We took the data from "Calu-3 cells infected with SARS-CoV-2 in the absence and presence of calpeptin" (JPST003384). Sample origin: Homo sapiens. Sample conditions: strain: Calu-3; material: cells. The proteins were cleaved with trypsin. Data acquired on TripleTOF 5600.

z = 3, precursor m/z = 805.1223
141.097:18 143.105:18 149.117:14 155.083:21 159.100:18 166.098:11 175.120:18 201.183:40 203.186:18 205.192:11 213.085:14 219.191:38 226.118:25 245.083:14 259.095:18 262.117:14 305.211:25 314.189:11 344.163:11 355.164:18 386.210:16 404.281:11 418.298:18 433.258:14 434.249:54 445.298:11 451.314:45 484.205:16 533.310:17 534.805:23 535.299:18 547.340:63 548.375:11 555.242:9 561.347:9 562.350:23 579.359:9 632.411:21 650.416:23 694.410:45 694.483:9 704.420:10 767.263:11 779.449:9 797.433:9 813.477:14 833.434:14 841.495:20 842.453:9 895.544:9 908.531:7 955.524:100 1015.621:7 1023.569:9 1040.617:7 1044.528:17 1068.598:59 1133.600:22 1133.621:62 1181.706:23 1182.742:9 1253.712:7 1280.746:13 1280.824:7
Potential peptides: {"[iTRAQ8plex]-EIFFNILVPGAEEAQK[iTRAQ8plex]": 0.99}
Chemical formula: C98[13C]14H177N25[15N]2O31; Theoretical neutral mass: 2412.3514 Da; Explained intensity: 43%; Species: Homo sapiens; Precursor neutral mass: 2412.345 Da; Order taken from the database: F4-N5, P9-E12, A14-Q15
Marked peaks: 226.12 is internal PGA | 305.21 is intact tag | 434.25 is b1 | 451.31 is y1 | 484.21 is internal PGAEE | 547.34 is b2 | 555.24 is internal PGAEEA | 562.35 is y2-NH3 | 650.42 is y3 | 694.41 is b3 | 779.45 is y4 | 955.52 is b5 | 1068.60 is b6 | 1133.60 is y8 | 1181.71 is b7 | 1280.75 is b8